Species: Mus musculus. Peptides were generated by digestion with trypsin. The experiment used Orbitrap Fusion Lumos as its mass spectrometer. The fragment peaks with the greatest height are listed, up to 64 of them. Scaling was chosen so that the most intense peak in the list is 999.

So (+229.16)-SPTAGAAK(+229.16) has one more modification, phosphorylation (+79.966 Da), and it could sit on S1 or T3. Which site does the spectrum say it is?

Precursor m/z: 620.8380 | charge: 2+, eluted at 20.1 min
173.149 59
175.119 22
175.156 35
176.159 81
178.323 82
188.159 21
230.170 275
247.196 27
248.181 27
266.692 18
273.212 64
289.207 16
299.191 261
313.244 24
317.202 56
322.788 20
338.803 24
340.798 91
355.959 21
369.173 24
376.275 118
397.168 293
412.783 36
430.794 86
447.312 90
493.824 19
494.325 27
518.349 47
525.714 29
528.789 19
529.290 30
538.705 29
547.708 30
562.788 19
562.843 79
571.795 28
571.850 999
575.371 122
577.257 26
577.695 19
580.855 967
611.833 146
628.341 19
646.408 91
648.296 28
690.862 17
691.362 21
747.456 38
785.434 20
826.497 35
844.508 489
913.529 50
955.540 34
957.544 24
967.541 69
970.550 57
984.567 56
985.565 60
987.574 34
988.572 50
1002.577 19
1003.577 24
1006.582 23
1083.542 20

A fit to b1 at 397.168, y6 at 747.456 and y7 at 844.508 is obtained with S1 and not with T3. Modified at S1: (+229.16)-S(+79.97)PTAGAAK(+229.16).

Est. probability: 99%
Peak annotations:
m/z 571.850: p-98^2
m/z 844.508: y7
m/z 397.168: b1
m/z 230.170: tag ion
m/z 611.833: p-18^2
m/z 575.371: y4
m/z 376.275: y1
m/z 646.408: y5
m/z 447.312: y2
m/z 518.349: y3
m/z 747.456: y6
m/z 826.497: y7-18
m/z 648.296: b4-18
m/z 577.257: b3-18
m/z 369.173: a1